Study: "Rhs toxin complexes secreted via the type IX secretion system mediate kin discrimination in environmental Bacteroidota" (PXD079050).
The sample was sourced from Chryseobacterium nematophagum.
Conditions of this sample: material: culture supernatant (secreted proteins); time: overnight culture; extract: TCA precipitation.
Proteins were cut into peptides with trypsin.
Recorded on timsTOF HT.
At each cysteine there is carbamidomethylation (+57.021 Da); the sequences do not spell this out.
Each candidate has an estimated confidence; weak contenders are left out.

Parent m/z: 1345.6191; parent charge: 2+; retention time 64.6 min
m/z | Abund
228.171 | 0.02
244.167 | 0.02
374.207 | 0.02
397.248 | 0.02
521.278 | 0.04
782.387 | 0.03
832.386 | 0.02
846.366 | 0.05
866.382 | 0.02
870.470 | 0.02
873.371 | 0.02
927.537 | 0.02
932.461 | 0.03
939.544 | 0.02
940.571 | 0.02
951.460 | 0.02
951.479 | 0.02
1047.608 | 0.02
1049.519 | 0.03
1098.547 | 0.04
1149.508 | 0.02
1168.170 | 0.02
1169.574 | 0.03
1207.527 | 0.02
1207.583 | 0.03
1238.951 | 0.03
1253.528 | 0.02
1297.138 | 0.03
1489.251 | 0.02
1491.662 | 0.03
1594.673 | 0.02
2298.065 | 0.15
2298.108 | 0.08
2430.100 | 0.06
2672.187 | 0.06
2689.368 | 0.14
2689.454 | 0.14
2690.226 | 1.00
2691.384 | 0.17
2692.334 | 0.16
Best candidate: FNMPCTITNDANAAAFGEMLFGAAR
Posterior probability: 60%
Competing matches: none close
Peak assignments:
y5: 521.278
b7-18: 846.366
y9: 951.479
y10: 1098.547
y11: 1169.574
y22: 2298.065
prec: 2690.226